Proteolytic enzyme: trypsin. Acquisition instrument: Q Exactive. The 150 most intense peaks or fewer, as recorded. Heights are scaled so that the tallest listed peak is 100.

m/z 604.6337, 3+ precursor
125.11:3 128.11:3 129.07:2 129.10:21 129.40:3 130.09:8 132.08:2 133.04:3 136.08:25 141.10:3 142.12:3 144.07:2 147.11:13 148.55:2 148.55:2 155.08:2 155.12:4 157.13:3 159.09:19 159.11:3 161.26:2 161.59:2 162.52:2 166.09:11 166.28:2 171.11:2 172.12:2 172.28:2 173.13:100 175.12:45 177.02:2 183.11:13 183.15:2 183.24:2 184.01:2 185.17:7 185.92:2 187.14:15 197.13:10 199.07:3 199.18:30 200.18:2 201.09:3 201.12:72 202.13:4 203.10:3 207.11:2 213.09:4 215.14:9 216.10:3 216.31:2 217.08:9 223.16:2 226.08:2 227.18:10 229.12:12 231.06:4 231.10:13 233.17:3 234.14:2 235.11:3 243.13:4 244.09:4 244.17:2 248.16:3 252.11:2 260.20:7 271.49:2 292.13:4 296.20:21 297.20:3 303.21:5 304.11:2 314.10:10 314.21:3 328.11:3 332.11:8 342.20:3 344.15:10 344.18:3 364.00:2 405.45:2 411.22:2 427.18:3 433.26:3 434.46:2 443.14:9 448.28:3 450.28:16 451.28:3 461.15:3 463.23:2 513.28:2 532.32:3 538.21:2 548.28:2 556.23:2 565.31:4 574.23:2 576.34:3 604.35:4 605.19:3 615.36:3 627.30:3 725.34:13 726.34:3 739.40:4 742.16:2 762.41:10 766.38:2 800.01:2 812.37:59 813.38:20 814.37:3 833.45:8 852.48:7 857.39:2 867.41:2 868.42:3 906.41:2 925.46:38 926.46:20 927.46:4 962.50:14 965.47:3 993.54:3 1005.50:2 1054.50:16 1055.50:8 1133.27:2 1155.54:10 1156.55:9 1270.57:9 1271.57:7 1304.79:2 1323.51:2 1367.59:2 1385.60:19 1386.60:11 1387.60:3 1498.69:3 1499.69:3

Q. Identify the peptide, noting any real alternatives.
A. ISLLDDTELSC[Carbamidomethyl]DFKR - very strong, 99%

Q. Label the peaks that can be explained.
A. 175.12 (y1), 303.21 (y2), 450.28 (y3), 565.31 (y4), 725.34 (y5), 812.37 (y6), 925.46 (y7), 463.23 (y7++), 1054.50 (y8), 1155.54 (y9), 1270.57 (y10), 1385.60 (y11), 1498.69 (y12), 201.12 (b2), 314.21 (b3), 433.26 (y3-NH3), 548.28 (y4-NH3), 1367.59 (y11-H2O), 183.11 (b2-H2O), 296.20 (b3-H2O), 173.13 (a2), 199.07 (int DT-H2O), 199.18 (int LL-CO), 203.10 (int TE-CO), 213.09 (int TE-H2O), 215.14 (int EL-CO), 217.08 (int DT), 227.18 (int LL), 229.12 (int LD), 231.06 (int DD), 231.10 (int TE), 243.13 (int EL), 314.10 (int DDT-H2O), 332.11 (int DDT), 342.20 (int LLD), 344.15 (int LDD), 344.18 (int TEL), 461.15 (int DDTE), 133.04 (immonium C(cam)), 200.18 (int LL-CO isotope), 202.13 (b2 isotope), 297.20 (b3-H2O isotope), 451.28 (y3 isotope), 726.34 (y5 isotope), 813.38 (y6 isotope), 926.46 (y7 isotope), 927.46 (y7 2nd isotope), 1055.50 (y8 isotope), 1156.55 (y9 isotope), 1271.57 (y10 isotope), 1386.60 (y11 isotope), 1387.60 (y11 2nd isotope), 1499.69 (y12 isotope)
Probable co-eluting peptide: RLYVTEAELYQSLTK (3+, m/z 605.33): 147.11 (y1), 248.16 (y2), 448.28 (y4), 532.32 (b4), 576.34 (y5), 739.40 (y6), 762.41 (b6), 833.45 (b7), 852.48 (y7), 962.50 (b8)